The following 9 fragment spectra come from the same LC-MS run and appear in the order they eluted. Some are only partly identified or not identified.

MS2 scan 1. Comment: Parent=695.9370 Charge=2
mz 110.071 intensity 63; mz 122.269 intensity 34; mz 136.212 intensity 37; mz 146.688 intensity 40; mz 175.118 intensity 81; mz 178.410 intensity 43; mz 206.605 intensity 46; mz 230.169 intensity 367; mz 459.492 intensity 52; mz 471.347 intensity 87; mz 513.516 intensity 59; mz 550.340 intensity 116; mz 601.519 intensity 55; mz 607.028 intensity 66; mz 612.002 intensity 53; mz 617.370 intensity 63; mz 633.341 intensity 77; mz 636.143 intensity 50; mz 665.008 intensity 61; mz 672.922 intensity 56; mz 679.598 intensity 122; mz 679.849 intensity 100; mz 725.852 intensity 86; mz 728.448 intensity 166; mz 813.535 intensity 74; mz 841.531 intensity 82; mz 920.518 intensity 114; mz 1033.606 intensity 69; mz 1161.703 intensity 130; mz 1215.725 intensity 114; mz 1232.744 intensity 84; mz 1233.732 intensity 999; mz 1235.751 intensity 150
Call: K[+229.1629]LQELSSK[+229.1629] - uncertain, 50%; or [+229.1629]-KLQELSSK[+229.1629] - outside chance, 10%; or none of these - uncertain, 40%
Fragment assignments for the leading candidate:
ion	m/z
tag ion	230.169
b(4)	728.448
y(3)	550.340
y(6)	920.518
b(2)	471.347
b(5)	841.531
a(5)	813.535
y(7)	1033.606

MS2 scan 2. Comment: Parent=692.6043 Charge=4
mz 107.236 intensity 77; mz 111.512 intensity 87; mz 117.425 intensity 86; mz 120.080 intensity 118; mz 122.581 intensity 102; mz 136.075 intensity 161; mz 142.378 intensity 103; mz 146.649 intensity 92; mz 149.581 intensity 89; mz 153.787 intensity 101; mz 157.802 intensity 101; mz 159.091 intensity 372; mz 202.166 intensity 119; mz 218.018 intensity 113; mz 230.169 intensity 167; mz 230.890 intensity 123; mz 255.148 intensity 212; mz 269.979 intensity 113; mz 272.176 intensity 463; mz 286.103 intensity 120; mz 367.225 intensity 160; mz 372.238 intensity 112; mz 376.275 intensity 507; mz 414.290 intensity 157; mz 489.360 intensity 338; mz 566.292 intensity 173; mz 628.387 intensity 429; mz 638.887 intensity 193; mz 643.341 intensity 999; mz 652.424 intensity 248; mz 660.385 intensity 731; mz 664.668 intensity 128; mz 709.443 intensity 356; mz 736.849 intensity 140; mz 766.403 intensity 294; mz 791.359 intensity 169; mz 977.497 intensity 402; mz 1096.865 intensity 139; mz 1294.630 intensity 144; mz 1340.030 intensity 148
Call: [+229.1629]-HPSTNPNPGYC[+57.0215]GSLSASTGYLK[+229.1629] with an M+1 precursor - probable, 90%
Mods: a TMT 6/10/11-plex tag on the N-terminus, carbamidomethylation on C11 and a TMT 6/10/11-plex tag on K22
Chemical formula: C115[13C]8H190N30[15N]2O38S
Monoisotopic mass: 2765.3849 Da
Matched intensity: 35%
Protein match: C-type lectin domain-containing protein (LOC101081885, A0ABI7VYN0)
Fragment assignments:
ion	m/z
y(1)	376.275
b(7)	977.497
y(4)	709.443
y(2)	489.360
b(5)	766.403
y(3)	652.424
b(9)^2+	566.292
b(13)-NH3^2+	791.359
tag ion	230.169
imm. Y	136.075
b(1)	367.225
b(10)	1294.630

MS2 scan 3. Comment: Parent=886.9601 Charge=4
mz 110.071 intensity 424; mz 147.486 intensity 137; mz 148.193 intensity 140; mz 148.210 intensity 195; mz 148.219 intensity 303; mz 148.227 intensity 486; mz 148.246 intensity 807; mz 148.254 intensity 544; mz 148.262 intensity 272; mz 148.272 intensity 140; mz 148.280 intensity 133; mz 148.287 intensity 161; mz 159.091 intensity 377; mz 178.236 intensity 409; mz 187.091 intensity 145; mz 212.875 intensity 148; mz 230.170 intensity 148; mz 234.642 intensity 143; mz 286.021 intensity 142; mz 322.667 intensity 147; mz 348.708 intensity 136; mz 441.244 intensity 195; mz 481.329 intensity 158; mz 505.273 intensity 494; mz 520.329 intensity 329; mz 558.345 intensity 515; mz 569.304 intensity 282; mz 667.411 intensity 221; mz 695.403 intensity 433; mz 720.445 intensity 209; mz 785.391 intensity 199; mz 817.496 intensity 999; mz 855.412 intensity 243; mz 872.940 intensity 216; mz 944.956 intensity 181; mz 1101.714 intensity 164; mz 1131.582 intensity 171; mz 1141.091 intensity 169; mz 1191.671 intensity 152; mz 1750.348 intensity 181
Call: [+229.1629]-AAVSHWQQQSYLDSGIHSGATTTAPSLSGK[+229.1629] with an M+1 precursor - uncertain, 50%; or [+229.1629]-AAVSHWQQQ[+0.9840]SYLDSGIHSGATTTAPSLSGK[+229.1629] - outside chance, 30%; or none of these - outside chance, 20%
Protein match: Catenin beta 1 (CTNNB1, A0ABI7WMP4)
Fragment assignments for the leading candidate:
ion	m/z
y(6)	817.496
b(4)	558.345
b(7)^2+	505.273
b(5)	695.403
imm. H	110.071
imm. W	159.091
y(3)	520.329
b(8)^2+	569.304
a(5)	667.411
y(5)	720.445
b(6)^2+	441.244
y(21)-NH3^2+	1131.582
y(10)	1191.671
tag ion	230.170

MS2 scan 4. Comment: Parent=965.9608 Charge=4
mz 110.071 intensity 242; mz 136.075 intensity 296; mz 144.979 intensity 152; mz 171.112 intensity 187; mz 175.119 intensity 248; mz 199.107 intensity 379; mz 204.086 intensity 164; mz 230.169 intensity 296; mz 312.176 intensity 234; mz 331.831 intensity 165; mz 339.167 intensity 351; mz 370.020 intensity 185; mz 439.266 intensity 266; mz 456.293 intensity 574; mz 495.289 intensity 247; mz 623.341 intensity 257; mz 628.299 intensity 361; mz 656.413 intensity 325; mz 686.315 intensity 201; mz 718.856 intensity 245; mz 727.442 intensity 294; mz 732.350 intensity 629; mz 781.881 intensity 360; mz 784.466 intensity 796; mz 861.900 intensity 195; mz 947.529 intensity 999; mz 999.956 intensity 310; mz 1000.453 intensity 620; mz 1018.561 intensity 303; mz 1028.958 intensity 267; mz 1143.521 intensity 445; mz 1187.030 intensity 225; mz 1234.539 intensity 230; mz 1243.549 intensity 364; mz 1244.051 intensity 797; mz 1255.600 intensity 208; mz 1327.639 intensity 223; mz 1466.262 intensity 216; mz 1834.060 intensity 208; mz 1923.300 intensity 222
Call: [+229.1629]-AGHQLC[+57.0215]ETEAHVC[+57.0215]FEGLDSDPTGTAYGASIPLAR with an M+1 precursor - probable, 90%
Mods: a TMT 6/10/11-plex tag on the N-terminus, carbamidomethylation on C6 and carbamidomethylation on C13
Chemical formula: C162[13C]4H256N45[15N]O56S2
Monoisotopic mass: 3858.8144 Da
Matched intensity: 75%
Protein match: sulfite oxidase (SUOX, A0ABI7ZJ66)
Fragment assignments:
ion	m/z
y(9)	947.529
b(20)^2+ M+1	1244.051
y(8)	784.466
b(11)^2+	732.350
b(15)^2+ M+1	1000.453
y(4)	456.293
internal-PT	199.107
b(20)^2+	1243.549
b(9)^2+	628.299
b(12)^2+	781.881
y(6)	656.413
b(15)^2+	999.956
y(10)	1018.561
imm. Y	136.075
tag ion	230.169
y(7)	727.442
y(4)-NH3	439.266
b(4)	623.341
y(1)	175.119
b(3)	495.289
imm. H	110.071
b(4)^2+	312.176
b(20)-H2O^2+	1234.539
b(9)	1255.600
b(13)^2+	861.900
internal-GL	171.112

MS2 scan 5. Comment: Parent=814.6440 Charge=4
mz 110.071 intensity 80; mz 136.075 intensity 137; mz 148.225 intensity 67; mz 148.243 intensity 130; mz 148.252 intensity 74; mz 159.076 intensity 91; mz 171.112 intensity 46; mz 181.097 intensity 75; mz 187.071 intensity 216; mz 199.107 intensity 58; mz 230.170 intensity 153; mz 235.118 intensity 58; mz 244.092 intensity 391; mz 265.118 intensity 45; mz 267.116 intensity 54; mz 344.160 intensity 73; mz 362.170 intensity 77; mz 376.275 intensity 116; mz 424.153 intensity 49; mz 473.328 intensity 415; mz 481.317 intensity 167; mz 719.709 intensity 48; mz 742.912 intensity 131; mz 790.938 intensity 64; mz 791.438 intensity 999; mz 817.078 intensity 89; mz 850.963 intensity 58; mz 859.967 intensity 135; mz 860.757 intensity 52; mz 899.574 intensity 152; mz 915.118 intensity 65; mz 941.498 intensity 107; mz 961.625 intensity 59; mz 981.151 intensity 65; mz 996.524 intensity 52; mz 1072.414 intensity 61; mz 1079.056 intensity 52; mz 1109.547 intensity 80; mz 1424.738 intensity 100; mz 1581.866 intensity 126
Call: DAGAPTYMYEFQYHPSFSSDMK[+229.1629]PK[+229.1629] - secure, 99%
Mods: a TMT 6/10/11-plex tag on K22 and a TMT 6/10/11-plex tag on K24
Chemical formula: C143[13C]8H217N31[15N]2O43S2
Monoisotopic mass: 3254.5459 Da
Matched intensity: 85%
Fragment assignments:
ion	m/z
y(10)^2+	791.438
y(2)	473.328
b(3)	244.092
b(2)	187.071
y(4)^2+	481.317
tag ion	230.170
imm. Y	136.075
y(11)^2+	859.967
y(9)^2+	742.912
y(10)	1581.866
y(1)	376.275
y(12)^2+	941.498
a(2)	159.076
y(16)^3+	817.078
imm. H	110.071
internal-PTY	362.170
internal-PT-H2O	181.097
internal-PTY-H2O	344.160
y(18)^3+	915.118
y(20)^3+	981.151
y(4)	961.625
y(11)-H2O^2+	850.963
internal-PT	199.107
internal-HP	235.118
y(17)^3+	860.757
y(13)-H2O^2+	996.524
y(14)^2+	1079.056
internal-MYE	424.153
y(14)^3+	719.709
internal-PT-CO	171.112
internal-TY	265.118

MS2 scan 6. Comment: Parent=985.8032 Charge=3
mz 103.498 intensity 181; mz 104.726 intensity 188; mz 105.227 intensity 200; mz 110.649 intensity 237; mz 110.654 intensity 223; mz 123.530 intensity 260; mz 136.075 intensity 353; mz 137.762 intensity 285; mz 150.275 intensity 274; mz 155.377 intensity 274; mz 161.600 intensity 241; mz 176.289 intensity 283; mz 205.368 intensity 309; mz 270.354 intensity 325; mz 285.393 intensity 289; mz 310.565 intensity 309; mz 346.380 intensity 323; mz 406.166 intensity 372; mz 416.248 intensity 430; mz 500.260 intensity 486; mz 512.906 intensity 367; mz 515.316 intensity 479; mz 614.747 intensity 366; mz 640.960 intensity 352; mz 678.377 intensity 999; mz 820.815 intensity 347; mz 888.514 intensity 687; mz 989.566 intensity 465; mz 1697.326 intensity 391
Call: [+229.1629]-WVYPLTPEANFTDSTTQNC[+57.0215]THSR with an M+1 precursor - probable, 90%
Mods: a TMT 6/10/11-plex tag on the N-terminus and carbamidomethylation on C19
Chemical formula: C126[13C]4H193N34[15N]O42S
Monoisotopic mass: 2953.3868 Da
Matched intensity: 38%
Protein match: Translation initiation factor eIF2B subunit epsilon (EIF2B5, A0ABI7ZZH3)
Fragment assignments:
ion	m/z
b(3)	678.377
b(5)	888.514
y(4)	500.260
b(2)	515.316
b(6)	989.566
b(1)	416.248
imm. Y	136.075

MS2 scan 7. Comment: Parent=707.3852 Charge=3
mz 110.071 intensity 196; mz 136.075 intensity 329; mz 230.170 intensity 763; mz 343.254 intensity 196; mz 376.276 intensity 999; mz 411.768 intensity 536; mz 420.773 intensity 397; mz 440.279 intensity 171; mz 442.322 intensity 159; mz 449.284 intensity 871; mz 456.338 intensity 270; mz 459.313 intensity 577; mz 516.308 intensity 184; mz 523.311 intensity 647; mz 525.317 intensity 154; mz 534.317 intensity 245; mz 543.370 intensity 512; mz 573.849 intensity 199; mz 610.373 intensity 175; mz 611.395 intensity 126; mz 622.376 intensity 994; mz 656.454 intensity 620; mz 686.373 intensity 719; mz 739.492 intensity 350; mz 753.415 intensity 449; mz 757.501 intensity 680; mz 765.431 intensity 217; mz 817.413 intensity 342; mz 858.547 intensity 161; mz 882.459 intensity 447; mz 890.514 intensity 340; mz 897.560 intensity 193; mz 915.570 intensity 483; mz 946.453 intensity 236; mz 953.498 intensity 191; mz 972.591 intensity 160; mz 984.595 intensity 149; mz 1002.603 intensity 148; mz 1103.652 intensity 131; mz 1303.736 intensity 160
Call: [+229.1629]-LLSLTTGSTAEMYM[+15.9949]K[+229.1629] - secure, 99%
Mods: a TMT 6/10/11-plex tag on the N-terminus, oxidation on M14 and a TMT 6/10/11-plex tag on K15
Chemical formula: C87[13C]8H160N18[15N]2O29S2
Monoisotopic mass: 2119.1311 Da
Matched intensity: 72%
Protein match: N-ribosyldihydronicotinamide:quinone dehydrogenase 2 (NQO2, A0ABI7XUE5)
Peptide ends: one end was not made by the enzyme
Fragment assignments:
ion	m/z
y(1)	376.276
y(3)-CH4SO	622.376
tag ion	230.170
y(3)	686.373
b(5)	757.501
y(2)	523.311
b(4)	656.454
y(2)-CH4SO	459.313
b(3)	543.370
b(7)	915.570
y(4)-CH4SO	753.415
y(5)-CH4SO	882.459
b(5)-H2O	739.492
y(4)	817.413
imm. Y	136.075
b(2)	456.338
y(5)	946.453
b(1)	343.254
b(7)-H2O	897.560
y(6)-CH4SO	953.498
b(6)	858.547
b(11)	1303.736
b(8)-H2O	984.595
b(8)	1002.603
b(9)	1103.652

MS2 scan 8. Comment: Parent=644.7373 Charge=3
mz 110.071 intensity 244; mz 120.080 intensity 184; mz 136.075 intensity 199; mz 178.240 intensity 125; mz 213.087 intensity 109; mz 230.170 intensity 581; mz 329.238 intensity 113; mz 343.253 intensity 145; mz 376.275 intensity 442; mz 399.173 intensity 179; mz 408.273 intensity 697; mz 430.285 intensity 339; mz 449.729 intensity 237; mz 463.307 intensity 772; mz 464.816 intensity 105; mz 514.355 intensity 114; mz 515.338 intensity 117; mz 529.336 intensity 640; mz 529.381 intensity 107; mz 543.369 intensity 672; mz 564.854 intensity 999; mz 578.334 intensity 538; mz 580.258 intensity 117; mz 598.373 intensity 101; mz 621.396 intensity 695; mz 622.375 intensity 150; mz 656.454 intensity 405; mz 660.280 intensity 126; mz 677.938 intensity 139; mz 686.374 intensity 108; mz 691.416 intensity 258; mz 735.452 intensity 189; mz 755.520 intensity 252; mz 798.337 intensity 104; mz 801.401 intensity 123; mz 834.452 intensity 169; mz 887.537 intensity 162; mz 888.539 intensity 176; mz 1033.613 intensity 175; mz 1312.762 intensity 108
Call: [+229.1629]-LK[+229.1629]DLEALLN[+0.9840]SK[+229.1629] - secure, 99%
Mods: a TMT 6/10/11-plex tag on the N-terminus, a TMT 6/10/11-plex tag on K2, deamidation on N9 and a TMT 6/10/11-plex tag on K11
Chemical formula: C79[13C]12H157N16[15N]3O25
Monoisotopic mass: 1931.1912 Da
Matched intensity: 55%
Protein match: Lamin A/C (LMNA, A0ABI7X951)
Fragment assignments:
ion	m/z
b(6)^2+	564.854
y(2)	463.307
b(3)^2+	408.273
b(7)^2+	621.396
b(5)^2+	529.336
tag ion	230.170
y(3)	578.334
y(1)	376.275
y(4)	691.416
b(9)^2+	735.452
b(1)	343.253
b(8)^2+	677.938
b(4)^2+	464.816

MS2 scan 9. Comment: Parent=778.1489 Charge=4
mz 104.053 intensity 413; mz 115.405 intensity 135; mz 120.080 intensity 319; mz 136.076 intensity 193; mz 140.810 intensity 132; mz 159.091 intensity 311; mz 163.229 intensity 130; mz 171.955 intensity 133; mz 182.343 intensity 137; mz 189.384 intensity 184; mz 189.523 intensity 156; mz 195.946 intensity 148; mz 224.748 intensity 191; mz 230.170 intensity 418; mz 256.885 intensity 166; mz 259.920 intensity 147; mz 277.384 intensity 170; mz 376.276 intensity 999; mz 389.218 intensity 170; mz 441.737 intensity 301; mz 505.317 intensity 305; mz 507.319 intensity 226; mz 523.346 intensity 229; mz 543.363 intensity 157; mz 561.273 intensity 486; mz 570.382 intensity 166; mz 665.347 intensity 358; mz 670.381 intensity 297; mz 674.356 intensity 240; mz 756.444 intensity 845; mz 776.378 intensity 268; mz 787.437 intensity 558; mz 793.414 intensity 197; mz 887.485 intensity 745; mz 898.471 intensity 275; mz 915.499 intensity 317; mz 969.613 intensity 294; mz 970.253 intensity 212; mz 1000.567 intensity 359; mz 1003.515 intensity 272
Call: [+229.1629]-LQVGEMITQLQSNIETWDQC[+57.0215]EK[+229.1629] with an M+1 precursor - favoured, 80%; or [+229.1629]-LQVGEMITQLQSN[+0.9840]IETWDQC[+57.0215]EK[+229.1629] - outside chance, 5%
Protein match: Spectrin repeat containing nuclear envelope protein 2 (SYNE2, A0ABI7ZTI8)
Fragment assignments for the leading candidate:
ion	m/z
y(1)	376.276
b(5)	756.444
b(6)	887.485
tag ion	230.170
imm. M	104.053
b(7)	1000.567
y(3)	665.347
imm. W	159.091
y(2)	505.317
y(4)	793.414
b(3)	570.382

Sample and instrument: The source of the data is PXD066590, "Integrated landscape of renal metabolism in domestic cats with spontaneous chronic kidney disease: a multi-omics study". The sample is from Felis catus. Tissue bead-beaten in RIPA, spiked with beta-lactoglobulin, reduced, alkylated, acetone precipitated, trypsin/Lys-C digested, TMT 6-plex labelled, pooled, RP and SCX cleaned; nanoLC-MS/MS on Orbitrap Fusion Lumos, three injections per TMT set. Experimental condition: material: kidney medulla. The protein sample was treated with trypsin for digestion. Note that the instrument was Orbitrap Fusion Lumos.